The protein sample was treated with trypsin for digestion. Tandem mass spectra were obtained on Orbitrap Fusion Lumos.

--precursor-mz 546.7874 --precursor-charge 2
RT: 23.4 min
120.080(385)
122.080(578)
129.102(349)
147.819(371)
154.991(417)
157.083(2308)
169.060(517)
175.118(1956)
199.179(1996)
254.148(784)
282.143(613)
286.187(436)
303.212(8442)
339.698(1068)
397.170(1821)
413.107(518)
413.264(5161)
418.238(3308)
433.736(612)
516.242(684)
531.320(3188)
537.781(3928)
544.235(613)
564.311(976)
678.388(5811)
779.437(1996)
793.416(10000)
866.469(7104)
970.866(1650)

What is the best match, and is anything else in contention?
EGIDFIDKR (prob. 99%)

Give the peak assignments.
120.080 → imm F
169.060 → b2-18
175.118 → y1
282.143 → b3-18
286.187 → y2-17
303.212 → y2
339.698 → y5^2+
397.170 → b4-18
418.238 → y3
531.320 → y4
537.781 → precursor-18^2+
544.235 → b5-18
678.388 → y5
793.416 → y6